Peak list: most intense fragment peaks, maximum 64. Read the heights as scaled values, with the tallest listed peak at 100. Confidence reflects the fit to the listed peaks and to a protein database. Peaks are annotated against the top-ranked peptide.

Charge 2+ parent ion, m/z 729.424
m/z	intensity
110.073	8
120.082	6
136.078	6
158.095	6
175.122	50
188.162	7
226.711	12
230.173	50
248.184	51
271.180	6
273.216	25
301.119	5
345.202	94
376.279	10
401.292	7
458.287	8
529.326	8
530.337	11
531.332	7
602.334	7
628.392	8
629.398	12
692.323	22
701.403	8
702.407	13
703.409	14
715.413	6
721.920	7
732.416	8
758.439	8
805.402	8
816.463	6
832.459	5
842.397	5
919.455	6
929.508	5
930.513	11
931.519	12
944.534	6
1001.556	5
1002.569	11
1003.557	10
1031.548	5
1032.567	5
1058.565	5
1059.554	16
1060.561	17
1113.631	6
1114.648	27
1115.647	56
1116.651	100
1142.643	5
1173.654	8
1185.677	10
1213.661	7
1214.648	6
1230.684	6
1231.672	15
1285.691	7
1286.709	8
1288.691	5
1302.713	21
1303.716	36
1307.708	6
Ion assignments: y1 (175.122), y3 (401.292), y4 (530.337), y6 (701.403), y8 (929.508), y10 (1113.631), b1 (345.202), b2 (458.287), b3 (529.326), b4 (628.392), y1-NH3 (158.095), y2-NH3 (271.180), int(EGN) (301.119), cleaved tag (230.173), y4 isotope (531.332)
ID: (tmt)-DLAVEGNEIIR, very high
Formula: C60[13C]4H109N16[15N]O21 | Calculated monoisotopic mass: 1456.8088 Da | Bond coverage: 8 of 10 | From protein: Ribulose bisphosphate carboxylase large chain (rbcL, O03042) | Position in protein: 436-446 | Taxon: Arabidopsis thaliana | Precursor neutral mass: 1456.833 Da | Stretches of unproven order: G6-N7

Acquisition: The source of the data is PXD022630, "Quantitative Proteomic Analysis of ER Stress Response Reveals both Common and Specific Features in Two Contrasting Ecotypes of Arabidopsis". In terms of species, the sample is from Arabidopsis thaliana. Digestion: trypsin. Instrument = Q Exactive; fragmentation = HCD.